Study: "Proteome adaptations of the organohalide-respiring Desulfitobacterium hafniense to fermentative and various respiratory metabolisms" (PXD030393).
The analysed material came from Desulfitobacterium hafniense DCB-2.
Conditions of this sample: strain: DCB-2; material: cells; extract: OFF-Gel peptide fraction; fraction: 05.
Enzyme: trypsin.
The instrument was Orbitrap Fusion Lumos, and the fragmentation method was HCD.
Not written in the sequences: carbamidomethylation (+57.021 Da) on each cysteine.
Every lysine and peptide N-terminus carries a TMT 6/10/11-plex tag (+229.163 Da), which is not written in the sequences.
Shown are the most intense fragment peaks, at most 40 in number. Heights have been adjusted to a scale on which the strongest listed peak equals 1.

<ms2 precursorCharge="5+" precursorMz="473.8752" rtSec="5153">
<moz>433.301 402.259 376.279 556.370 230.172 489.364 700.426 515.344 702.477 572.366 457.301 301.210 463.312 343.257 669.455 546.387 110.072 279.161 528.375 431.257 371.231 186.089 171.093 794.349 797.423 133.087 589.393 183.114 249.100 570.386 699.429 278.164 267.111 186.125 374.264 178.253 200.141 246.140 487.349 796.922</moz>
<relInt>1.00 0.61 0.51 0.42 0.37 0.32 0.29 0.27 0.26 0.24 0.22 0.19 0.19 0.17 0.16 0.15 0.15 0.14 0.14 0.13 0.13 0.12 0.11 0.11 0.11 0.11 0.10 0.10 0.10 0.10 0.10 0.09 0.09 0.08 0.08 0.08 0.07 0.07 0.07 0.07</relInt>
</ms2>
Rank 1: ATIGQVGNLEHENINIGK
Estimated probability: 99%
Not ruled out: none
Modifications: only the fixed ones
Chemical formula: C97[13C]8H175N27[15N]2O32
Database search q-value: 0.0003
Source protein: Large ribosomal subunit protein uL2 (rplB, B8G1W9)
Residues: 190-207
Protein's organism: Desulfitobacterium hafniense
Measured neutral mass: 2364.340 Da
Order taken from the database: V6-N13, I14-N15
Fragment ions: y1 (376.279) | y2 (433.301) | y3 (546.387) | b1 (301.210) | b2 (402.259) | b3 (515.344) | b4 (572.366) | b5 (700.426) | b13^2+ (796.922) | y3-18 (528.375) | a2 (374.264) | a3 (487.349) | internal GQ (186.089) | internal EH-18 (249.100) | internal EH (267.111) | imm. H (110.072) | whole tag (230.172) | b13^2+ isotope (797.423)